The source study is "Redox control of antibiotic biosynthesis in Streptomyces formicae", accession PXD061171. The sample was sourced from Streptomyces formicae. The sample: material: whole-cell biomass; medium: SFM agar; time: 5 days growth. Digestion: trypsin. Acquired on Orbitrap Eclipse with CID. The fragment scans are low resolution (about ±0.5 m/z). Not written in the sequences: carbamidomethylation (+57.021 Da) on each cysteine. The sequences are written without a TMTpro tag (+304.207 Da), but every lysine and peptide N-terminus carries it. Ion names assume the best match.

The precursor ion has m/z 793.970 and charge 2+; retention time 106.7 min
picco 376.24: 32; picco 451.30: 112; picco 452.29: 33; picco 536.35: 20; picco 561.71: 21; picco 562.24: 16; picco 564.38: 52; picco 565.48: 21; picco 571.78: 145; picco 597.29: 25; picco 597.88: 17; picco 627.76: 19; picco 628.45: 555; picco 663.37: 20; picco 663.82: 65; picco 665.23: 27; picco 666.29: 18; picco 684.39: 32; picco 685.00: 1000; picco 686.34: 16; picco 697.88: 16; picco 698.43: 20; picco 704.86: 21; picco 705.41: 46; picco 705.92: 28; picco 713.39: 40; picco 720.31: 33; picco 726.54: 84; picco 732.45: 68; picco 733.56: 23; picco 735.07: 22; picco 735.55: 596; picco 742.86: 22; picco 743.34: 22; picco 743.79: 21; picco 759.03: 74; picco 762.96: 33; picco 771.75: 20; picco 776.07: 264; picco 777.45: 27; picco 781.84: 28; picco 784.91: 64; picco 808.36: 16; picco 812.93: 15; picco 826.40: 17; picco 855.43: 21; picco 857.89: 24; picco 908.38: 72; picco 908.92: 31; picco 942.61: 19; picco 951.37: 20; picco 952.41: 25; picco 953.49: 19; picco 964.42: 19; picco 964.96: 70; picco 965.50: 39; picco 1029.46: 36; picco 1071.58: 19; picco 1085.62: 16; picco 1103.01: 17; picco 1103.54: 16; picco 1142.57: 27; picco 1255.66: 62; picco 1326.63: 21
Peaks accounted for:
- 855.43: y8
- 376.24: b1
- 732.45: b5
- 1142.57: b9
- 1255.66: b10
- 965.50: y10-H2O
- 784.91: prec-H2O++
- 733.56: b5 isotope
Peptide candidates:
1) ALDGAPLEALITV (prob. 90%)
Modifications: only the fixed ones; Formula: C66[13C]7H124N14[15N]2O22; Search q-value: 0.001; Neutral mass: 1585.925 Da; Residues whose order the peaks leave open: L2-A5, P6-A9, I11-V13